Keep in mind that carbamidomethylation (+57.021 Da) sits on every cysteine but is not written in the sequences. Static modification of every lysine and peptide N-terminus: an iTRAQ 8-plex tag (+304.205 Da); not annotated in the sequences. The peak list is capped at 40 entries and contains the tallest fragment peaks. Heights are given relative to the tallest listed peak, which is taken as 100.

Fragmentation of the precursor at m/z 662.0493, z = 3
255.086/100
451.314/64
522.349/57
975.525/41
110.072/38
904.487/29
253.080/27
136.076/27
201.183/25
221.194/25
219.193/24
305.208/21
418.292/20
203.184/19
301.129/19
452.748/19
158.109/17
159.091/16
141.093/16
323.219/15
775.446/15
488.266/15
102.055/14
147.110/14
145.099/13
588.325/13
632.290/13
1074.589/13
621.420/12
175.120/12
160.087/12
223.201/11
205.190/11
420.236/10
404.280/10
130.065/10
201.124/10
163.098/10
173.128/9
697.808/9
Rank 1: LEDIEAVTSTVAK (secure, 99%)
Modifications: only the fixed ones
Calculated monoisotopic mass: 1983.1349 Da
Error: -4.5 ppm
Intensity explained: 34%
Cleavages seen: 8 of 12
Protein: Putative mucin-5AC (C7M84_005233, A0A423TI79)
Order not shown by the fragments: E2-I4, T8-T10
Peak identities: {"y(1)+": 451.31, "y(2)+": 522.35, "b(6)+": 975.53, "b(5)+": 904.49, "tag ion": 305.21, "b(1)+": 418.29, "b(4)+": 775.45, "E immonium": 102.06, "b(7)+": 1074.59, "y(3)+": 621.42}

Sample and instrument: Source organism: Penaeus vannamei. The sample: material: hepatopancreas; treatment: white spot syndrome virus infection; time: 12 h post infection. Protease used: trypsin. Acquisition instrument: Q Exactive HF.